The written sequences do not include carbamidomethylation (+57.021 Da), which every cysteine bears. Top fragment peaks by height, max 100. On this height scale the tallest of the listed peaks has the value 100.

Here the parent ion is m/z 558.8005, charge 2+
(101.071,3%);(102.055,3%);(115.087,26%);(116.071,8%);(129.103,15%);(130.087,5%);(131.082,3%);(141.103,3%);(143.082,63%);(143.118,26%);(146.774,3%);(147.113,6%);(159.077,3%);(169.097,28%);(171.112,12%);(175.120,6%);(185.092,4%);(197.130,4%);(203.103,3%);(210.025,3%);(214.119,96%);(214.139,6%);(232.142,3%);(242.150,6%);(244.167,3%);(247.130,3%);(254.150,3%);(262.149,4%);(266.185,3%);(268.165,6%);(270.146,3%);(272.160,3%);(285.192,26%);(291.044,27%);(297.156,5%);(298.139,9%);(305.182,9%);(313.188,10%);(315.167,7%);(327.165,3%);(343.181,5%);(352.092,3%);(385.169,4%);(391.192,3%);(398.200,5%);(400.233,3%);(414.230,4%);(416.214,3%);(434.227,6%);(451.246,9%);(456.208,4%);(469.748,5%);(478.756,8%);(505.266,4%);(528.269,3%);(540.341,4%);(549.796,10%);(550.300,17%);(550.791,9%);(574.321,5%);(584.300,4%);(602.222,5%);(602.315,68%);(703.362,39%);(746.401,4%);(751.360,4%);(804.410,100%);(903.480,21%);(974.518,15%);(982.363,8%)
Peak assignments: [(147.113, "y1 +K"), (305.182, "y3 +SA"), (434.227, "y4 +E"), (505.266, "y5 +A"), (602.315, "y6 +P"), (703.362, "y7 +T"), (804.410, "y8 +T"), (903.480, "y9 +V"), (974.518, "y10 +A"), (143.082, "b2 +AA"), (214.119, "b3 +A"), (313.188, "b4 +V"), (129.103, "y1-H2O"), (130.087, "y1-NH3"), (416.214, "y4-H2O"), (584.300, "y6-H2O"), (343.181, "y7-H2O^2"), (478.756, "y10-H2O^2"), (115.087, "a2"), (285.192, "a4"), (549.796, "prec-H2O^2"), (131.082, "internal-SA-CO"), (141.103, "internal-PA-CO"), (143.118, "internal-AV-CO"), (159.077, "internal-SA"), (169.097, "internal-PA"), (171.112, "internal-AV"), (185.092, "internal-TT-H2O"), (203.103, "internal-TT"), (242.150, "internal-AAV"), (254.150, "internal-AVT-H2O"), (270.146, "internal-TPA"), (272.160, "internal-AVT"), (298.139, "internal-PAE"), (456.208, "internal-PAESA"), (102.055, "immonium E")]
Proposed sequence: AAAVTTPAESAK (99%)
Mods: none; Elemental formula: C47H81N13O18; Calculated monoisotopic mass: 1115.5823 Da; Error: +3.8 ppm; Matched intensity: 78%; Bond coverage: 9 of 11; Protein match: Hemin uptake protein HemP (BTH_II2030, Q2T3M6); Protein positions: 26-37; Taxon: Burkholderia thailandensis

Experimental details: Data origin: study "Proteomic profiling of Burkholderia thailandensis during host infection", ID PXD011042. Species in the dataset: Homo sapiens and Burkholderia thailandensis. Recorded for this sample: extract: total lysate (input); fraction: gel band 10. enzyme=trypsin. Instrument = Q Exactive.